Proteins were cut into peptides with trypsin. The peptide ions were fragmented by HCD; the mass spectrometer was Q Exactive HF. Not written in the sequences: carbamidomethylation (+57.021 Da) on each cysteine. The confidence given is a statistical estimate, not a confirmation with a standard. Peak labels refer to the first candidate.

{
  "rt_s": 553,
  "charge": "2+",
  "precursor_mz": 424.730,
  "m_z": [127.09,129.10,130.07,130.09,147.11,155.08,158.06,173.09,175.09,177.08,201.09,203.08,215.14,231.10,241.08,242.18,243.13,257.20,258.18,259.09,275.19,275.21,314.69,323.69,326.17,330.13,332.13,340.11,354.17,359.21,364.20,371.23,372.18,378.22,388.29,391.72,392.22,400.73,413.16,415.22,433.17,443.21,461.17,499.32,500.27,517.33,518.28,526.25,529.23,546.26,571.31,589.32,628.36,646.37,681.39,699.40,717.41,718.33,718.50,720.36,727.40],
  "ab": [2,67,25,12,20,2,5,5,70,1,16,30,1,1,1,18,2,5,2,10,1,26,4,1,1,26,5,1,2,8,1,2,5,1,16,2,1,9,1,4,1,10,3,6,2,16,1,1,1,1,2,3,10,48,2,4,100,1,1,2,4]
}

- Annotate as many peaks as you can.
  - y(1), 147.11
- y(2), 275.21
- y(3), 388.29
- y(4), 517.33
- y(5), 646.37
- y(5)++, 323.69
- y(6), 717.41
- y(6)++, 359.21
- b(2), 203.08
- b(3), 332.13
- b(4), 461.17
- y(1)-H2O, 129.10
- y(1)-NH3, 130.09
- y(2)-H2O, 257.20
- y(2)-NH3, 258.18
- y(4)-H2O, 499.32
- y(5)-H2O, 628.36
- y(5)-H2O++, 314.69
- y(6)-H2O, 699.40
- a(2), 175.09
- a(4), 433.17
- internal-AE-CO, 173.09
- internal-AE, 201.09
- internal-EL-CO, 215.14
- internal-EE-CO, 231.10
- internal-EE-H2O, 241.08
- internal-LK, 242.18
- internal-EL, 243.13
- internal-EE, 259.09
- internal-AEE, 330.13
- internal-EEL-H2O, 354.17
- internal-ELK, 371.23
- internal-EEL, 372.18
- internal-AEEL, 443.21
- internal-EELK, 500.27

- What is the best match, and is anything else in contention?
  - MAEELKK	99%

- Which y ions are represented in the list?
  y1, y2, y3, y4, y5 and y6.